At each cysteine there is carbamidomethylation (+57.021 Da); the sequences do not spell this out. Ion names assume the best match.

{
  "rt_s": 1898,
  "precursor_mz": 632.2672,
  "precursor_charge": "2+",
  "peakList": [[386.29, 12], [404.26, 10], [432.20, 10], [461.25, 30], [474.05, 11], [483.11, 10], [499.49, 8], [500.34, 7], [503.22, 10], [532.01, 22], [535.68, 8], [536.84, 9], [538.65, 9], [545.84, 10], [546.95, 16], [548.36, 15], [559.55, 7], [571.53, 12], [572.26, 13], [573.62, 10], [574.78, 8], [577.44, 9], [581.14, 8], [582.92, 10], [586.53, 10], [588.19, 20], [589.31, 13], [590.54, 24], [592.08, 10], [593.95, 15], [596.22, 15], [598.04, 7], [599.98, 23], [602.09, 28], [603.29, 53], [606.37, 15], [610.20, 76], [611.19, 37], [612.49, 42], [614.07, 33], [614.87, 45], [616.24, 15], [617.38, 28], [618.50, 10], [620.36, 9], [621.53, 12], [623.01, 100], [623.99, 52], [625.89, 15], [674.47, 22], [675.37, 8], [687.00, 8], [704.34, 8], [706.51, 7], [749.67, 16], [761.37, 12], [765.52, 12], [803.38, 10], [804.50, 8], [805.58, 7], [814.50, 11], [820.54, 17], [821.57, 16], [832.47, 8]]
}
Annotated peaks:
- 461.25: y4
- 617.38: y6
- 674.47: y7
- 761.37: y8
- 832.47: y9
- 432.20: b3
- 503.22: b4
- 704.34: b7
- 803.38: b8
- 572.26: b5-H2O
- 404.26: y3 or a3
- 623.01: precursor-H2O++
- 618.50: y6 M+1
- 675.37: y7 M+1
Best candidate: (ac)-MEEASGGVGNDR [very high, 99%]
Chemical formula: C48H78N16O22S
Calculated mass: 1262.5197 Da
Mass error: +0.1 ppm
Matched intensity: 24%
Cleavages seen: 6 of 11
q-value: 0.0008
Protein: Vesicle-associated membrane protein 8 (VAMP8, A0A8C0Q438)
Taxon: Canis lupus
Observed mass: 1262.520 Da
Order not shown by the fragments: M1-E3, G9-R12

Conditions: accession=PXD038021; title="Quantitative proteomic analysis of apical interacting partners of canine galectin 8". The analysed material came from Canis lupus familiaris. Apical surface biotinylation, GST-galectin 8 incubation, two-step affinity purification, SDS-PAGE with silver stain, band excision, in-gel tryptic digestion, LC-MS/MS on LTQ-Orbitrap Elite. Recorded for this sample: treatment: GST-galectin 8 pull-down; extract: apical biotinylation and two-step affinity purification. For digestion, trypsin was used. Precursors were fragmented using CID; instrument: LTQ Orbitrap Elite. The fragment scans are low resolution (about ±0.5 m/z).